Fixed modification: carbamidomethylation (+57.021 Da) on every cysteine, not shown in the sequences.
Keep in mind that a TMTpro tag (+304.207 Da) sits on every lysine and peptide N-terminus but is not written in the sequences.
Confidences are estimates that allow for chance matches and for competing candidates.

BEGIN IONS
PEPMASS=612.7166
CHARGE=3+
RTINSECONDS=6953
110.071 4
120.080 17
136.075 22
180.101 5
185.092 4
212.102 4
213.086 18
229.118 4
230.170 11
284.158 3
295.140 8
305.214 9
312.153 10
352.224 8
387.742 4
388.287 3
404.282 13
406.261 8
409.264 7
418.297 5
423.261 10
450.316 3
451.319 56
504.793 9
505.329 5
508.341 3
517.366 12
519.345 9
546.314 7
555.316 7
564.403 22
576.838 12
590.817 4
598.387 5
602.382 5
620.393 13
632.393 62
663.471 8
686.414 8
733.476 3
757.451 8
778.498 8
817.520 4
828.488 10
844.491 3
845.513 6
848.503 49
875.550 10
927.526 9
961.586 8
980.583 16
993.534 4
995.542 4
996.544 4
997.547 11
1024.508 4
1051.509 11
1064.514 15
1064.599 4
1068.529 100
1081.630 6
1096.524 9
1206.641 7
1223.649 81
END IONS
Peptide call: TITIDIPDVLK [99%]
Modifications: only the fixed ones | Matched intensity: 26% | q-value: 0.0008 | From protein: MSL complex subunit 3 (Msl3, Q9WVG9) | Protein's organism: Mus musculus | Measured neutral mass: 1835.128 Da
Labelled peaks:
whole tag: 305.214
PDV internal: 312.153
b1: 406.261
y1: 451.319
b2: 519.345
y2: 564.403
b3-H2O: 602.382
b3: 620.393
y3: 663.471
b4: 733.476
y4: 778.498
b5: 848.503
y5: 875.550
b6: 961.586

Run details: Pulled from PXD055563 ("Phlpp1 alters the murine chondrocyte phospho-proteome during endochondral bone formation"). Species sampled: Mus musculus. Conditions of this sample: material: chondrocytes; extract: total protein (unenriched); fraction: 11. The protein sample was treated with trypsin for digestion. Instrument used: Orbitrap Fusion Lumos.